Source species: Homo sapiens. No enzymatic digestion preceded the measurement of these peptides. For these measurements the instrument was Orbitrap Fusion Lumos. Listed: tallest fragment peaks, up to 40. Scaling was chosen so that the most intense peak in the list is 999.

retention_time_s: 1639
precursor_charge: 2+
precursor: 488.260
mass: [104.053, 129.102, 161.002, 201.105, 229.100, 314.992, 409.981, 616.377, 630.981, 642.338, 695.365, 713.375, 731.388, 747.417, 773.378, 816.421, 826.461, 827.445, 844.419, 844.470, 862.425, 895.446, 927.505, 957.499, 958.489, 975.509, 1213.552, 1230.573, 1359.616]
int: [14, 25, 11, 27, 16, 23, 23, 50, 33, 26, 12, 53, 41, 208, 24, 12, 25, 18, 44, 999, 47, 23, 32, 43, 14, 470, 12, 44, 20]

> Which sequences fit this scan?
MPMERKAL
Estimated probability: 99%

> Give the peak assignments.
104.053 -> imm M; 201.105 -> a_2; 229.100 -> b_2; 616.377 -> y_5; 642.338 -> int. PMERK; 713.375 -> int. PMERKA; 747.417 -> y_6; 773.378 -> b_6; 816.421 -> a_7; 826.461 -> y_7-H2O; 827.445 -> y_7-NH3; 844.419 -> b_7; 844.470 -> y_7; 975.509 -> precursor